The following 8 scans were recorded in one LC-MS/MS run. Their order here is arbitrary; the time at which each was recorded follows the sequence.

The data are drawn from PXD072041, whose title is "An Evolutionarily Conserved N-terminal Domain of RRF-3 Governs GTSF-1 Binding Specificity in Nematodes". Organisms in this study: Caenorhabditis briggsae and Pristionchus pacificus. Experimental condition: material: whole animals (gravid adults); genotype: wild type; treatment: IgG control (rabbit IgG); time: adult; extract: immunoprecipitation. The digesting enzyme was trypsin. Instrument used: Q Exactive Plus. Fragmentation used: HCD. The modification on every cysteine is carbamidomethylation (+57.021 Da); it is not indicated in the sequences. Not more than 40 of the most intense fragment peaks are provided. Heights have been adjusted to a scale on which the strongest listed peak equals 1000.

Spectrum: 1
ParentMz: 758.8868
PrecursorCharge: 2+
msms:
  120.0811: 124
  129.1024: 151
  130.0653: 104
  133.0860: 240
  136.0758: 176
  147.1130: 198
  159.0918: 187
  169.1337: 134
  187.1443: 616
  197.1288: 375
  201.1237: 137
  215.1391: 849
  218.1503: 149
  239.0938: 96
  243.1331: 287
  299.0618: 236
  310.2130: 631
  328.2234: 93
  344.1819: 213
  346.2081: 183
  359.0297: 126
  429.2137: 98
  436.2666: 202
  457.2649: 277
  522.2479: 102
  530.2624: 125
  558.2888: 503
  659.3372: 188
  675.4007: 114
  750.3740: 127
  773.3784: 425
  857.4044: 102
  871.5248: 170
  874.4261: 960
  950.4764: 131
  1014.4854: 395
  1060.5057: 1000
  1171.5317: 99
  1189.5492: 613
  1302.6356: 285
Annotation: y1-H2O = 129.10; y1 = 147.11; immonium W = 159.09; a2 = 187.14; b2-H2O = 197.13; y2-NH3 = 201.12; b2 = 215.14; y2 = 218.15; internal IE = 243.13; b3-H2O = 310.21; b3 = 328.22; internal TIE = 344.18; y4 = 346.21; internal IEW = 429.21; b4 = 457.26; y10-NH3^2 = 522.25; internal TIEW = 530.26; y6 = 558.29; y7 = 659.34; parent-NH3^2 = 750.37; y8 = 773.38; y9-NH3 = 857.40; y9 = 874.43; y10 = 1060.51; y11-H2O = 1171.53; y11 = 1189.55; y12 = 1302.64
Leading candidate: ITIEWTNTPDGAAK
Certainty: secure
Other candidates: none
Elution time: 73.6 minutes

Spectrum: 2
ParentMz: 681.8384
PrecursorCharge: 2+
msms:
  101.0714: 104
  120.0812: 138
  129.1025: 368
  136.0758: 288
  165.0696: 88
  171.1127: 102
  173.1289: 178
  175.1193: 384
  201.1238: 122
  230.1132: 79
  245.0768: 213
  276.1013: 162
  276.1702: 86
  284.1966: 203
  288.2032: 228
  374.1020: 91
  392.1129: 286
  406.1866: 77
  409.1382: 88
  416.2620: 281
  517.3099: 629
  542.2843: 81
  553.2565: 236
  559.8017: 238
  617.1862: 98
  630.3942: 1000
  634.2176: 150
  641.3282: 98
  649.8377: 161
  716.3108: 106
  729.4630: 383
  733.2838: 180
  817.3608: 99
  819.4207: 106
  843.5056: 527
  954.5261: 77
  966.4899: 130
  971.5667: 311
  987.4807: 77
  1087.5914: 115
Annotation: immonium Q = 101.07; y1 = 175.12; internal TQ = 230.11; b2 = 245.08; internal M(+15.99)Q = 276.10; y2 = 288.20; b3-H2O = 374.10; b3 = 392.11; y3 = 416.26; y4 = 517.31; y9^2 = 559.80; b5-NH3 = 617.19; y5 = 630.39; b5 = 634.22; parent-CH4SO^2 = 649.84; y6 = 729.46; b6 = 733.28; y7 = 843.51; y8 = 971.57
Leading candidate: DEM(+15.99)QNVLTQLR
Certainty: secure
Other candidates: none
Elution time: 69.2 minutes

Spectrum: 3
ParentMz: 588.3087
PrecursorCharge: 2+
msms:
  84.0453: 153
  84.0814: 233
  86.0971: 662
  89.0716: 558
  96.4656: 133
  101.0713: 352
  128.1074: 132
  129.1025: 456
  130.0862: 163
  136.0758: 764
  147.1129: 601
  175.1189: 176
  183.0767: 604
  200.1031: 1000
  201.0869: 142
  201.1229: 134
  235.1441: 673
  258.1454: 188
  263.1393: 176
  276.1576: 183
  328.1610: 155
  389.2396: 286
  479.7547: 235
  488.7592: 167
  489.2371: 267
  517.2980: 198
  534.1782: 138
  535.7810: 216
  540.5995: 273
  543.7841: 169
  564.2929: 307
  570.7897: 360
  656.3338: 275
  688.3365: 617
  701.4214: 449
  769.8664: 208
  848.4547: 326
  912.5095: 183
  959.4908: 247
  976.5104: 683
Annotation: immonium E-H2O = 84.05; immonium K-NH3 = 84.08; immonium L/I = 86.10; immonium Q = 101.07; y1-H2O = 129.10; y1-NH3 = 130.09; y1 = 147.11; b2-NH3 = 183.08; b2 = 200.10; y2-H2O = 258.15; y2 = 276.16; b3 = 328.16; y3 = 389.24; y8-H2O^2 = 479.75; y8^2 = 488.76; y4 = 517.30; y9-H2O^2 = 543.78; y6 = 701.42; y7 = 848.45; y8-CH4SO = 912.51; y8-NH3 = 959.49; y8 = 976.51
Leading candidate: AQQM(+15.99)ALQLEK
Certainty: secure
Other candidates: none
Elution time: 41.1 minutes

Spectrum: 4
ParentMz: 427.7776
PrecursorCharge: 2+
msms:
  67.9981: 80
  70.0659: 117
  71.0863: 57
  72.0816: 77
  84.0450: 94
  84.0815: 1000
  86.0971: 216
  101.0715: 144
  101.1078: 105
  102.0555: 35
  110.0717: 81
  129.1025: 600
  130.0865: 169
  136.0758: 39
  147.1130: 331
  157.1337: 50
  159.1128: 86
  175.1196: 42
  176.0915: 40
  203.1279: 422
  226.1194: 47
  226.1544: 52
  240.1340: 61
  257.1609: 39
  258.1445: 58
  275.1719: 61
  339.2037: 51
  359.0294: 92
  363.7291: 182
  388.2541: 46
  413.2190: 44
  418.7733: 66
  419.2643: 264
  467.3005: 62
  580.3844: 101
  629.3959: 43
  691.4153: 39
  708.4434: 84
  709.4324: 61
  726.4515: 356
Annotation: immonium P = 70.07; immonium Q-NH3 = 84.05; immonium K-NH3 = 84.08; immonium L/I = 86.10; immonium Q = 101.07; a1 = 101.11; y1-H2O = 129.10; y1-NH3 = 130.09; y1 = 147.11; internal PQ = 226.12; b2 = 226.15; y2-H2O = 257.16; y2-NH3 = 258.14; y2 = 275.17; internal PQI = 339.20; y6^2 = 363.73; y3 = 388.25; parent-H2O^2 = 418.77; parent-NH3^2 = 419.26; b4 = 467.30; b5 = 580.38; y5 = 629.40; b6-NH3 = 691.42; b6 = 708.44; y6-NH3 = 709.43; y6 = 726.45
Leading candidate: KPQILQK
Certainty: secure
Other candidates: none
Elution time: 19.3 minutes

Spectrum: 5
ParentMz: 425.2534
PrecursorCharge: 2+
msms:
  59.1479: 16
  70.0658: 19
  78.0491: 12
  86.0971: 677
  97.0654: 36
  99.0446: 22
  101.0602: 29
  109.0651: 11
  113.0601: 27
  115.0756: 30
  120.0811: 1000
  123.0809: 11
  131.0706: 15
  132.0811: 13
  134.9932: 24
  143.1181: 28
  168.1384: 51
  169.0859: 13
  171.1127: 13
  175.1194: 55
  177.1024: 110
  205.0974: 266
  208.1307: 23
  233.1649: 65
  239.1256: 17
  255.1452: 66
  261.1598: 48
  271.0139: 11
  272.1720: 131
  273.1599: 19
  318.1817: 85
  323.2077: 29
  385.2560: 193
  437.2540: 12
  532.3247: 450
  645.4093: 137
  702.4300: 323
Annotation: immonium P = 70.07; immonium L/I = 86.10; immonium F = 120.08; internal GL-CO = 143.12; internal GL = 171.11; y1 = 175.12; a2 = 177.10; b2 = 205.10; internal LF-CO = 233.16; y2-NH3 = 255.15; internal LF = 261.16; y2 = 272.17; b3 = 318.18; y5^2 = 323.21; y3 = 385.26; y4 = 532.32; y5 = 645.41; y6 = 702.43
Leading candidate: FGLFLPR
Certainty: secure
Other candidates: none
Elution time: 83.4 minutes

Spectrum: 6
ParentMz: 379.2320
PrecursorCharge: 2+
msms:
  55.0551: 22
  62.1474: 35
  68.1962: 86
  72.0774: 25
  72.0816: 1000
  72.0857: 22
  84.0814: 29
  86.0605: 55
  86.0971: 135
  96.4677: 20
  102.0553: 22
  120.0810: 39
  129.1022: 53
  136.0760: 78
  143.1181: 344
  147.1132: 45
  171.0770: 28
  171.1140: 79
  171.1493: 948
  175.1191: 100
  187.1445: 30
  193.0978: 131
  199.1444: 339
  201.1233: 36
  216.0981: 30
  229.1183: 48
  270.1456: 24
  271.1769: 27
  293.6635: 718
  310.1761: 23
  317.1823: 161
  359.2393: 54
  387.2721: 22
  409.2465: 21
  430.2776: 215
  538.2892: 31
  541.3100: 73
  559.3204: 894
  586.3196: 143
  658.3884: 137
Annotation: immonium V = 72.08; immonium L/I = 86.10; immonium E = 102.06; a2 = 171.15; y1 = 175.12; b2 = 199.14; internal VE-CO = 201.12; internal VE = 229.12; y2-NH3 = 271.18; b3-H2O = 310.18; y3 = 359.24; y4 = 430.28; y5-H2O = 541.31; y5 = 559.32; y6 = 658.39
Leading candidate: VVEAALR
Certainty: secure
Other candidates: none
Elution time: 32.9 minutes

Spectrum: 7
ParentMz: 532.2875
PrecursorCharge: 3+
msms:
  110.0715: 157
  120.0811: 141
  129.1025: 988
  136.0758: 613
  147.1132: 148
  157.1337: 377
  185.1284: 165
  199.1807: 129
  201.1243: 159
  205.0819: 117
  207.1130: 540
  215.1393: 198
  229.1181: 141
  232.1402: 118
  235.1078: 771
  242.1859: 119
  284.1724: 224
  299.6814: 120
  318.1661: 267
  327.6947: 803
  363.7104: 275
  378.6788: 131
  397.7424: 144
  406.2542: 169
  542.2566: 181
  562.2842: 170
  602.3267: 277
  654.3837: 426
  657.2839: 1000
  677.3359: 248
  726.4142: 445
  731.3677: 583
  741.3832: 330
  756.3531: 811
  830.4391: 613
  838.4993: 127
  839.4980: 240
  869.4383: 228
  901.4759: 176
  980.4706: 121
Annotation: immonium H = 110.07; y1-H2O = 129.10; y1 = 147.11; internal EV-CO = 201.12; y3^2 = 207.11; internal EV = 229.12; b2 = 242.19; y2 = 284.17; b5^2 = 299.68; b6^2 = 363.71; y6^2 = 378.68; y4 = 542.26; y5 = 657.28; y11^2 = 677.34; b6 = 726.41; y12^2 = 741.38; y6 = 756.35; b7 = 839.50; y7 = 869.44; y8-NH3 = 980.47
Leading candidate: IKEVQQLVDEEHK
Certainty: secure
Other candidates: none
Elution time: 45.9 minutes

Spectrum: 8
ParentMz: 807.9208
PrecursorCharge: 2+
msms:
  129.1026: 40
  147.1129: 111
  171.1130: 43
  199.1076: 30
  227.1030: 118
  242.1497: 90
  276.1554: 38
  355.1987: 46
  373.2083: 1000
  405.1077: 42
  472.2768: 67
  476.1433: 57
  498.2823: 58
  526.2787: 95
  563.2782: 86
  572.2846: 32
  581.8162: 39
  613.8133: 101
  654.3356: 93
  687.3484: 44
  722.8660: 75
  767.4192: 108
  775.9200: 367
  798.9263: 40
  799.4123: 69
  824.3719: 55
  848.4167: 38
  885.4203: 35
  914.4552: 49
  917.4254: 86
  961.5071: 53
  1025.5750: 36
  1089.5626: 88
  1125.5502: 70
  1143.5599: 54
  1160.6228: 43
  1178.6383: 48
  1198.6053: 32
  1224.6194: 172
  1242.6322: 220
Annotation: y1-H2O = 129.10; y1 = 147.11; b2 = 171.11; internal PE-CO = 199.11; internal PE = 227.10; b3 = 242.15; y2 = 276.16; y3-H2O = 355.20; y3 = 373.21; y4 = 472.28; a5 = 498.28; b5 = 526.28; b10-H2O^2 = 563.28; b10^2 = 572.28; y10-CH4SO^2 = 581.82; y10^2 = 613.81; b6 = 654.34; y11^2 = 687.35; y12^2 = 722.87; b7 = 767.42; parent-CH4SO^2 = 775.92; parent-NH3^2 = 799.41; y7 = 848.42; b8 = 914.46; y8 = 961.51; y9 = 1089.56; b10-H2O = 1125.55; b10 = 1143.56; b11-CH4SO = 1178.64; b11-H2O = 1224.62; b11 = 1242.63
Leading candidate: VAAFHQIM(+15.99)QTVPEK
Certainty: secure
Other candidates: none
Elution time: 51.9 minutes